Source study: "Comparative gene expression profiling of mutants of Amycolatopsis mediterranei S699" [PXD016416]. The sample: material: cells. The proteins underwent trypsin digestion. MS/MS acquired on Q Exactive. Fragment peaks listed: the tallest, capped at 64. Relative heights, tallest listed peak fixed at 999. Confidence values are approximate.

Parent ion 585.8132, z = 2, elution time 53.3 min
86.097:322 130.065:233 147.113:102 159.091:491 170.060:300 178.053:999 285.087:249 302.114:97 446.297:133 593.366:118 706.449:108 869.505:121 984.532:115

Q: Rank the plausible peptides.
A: WDYLFSVIK - very strong

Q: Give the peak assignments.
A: 86.097 = imm L/I | 147.113 = y1 | 159.091 = imm W | 302.114 = b2 | 446.297 = y4 | 593.366 = y5 | 706.449 = y6 | 869.505 = y7 | 984.532 = y8

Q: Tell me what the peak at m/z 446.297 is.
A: The peak at m/z 446.297 is the ion y4, which here means the last 4 residues (SVIK), charge 1+.

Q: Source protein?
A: Malate synthase (RAM_09695, A0A9R0NTN0), residues 272 to 280.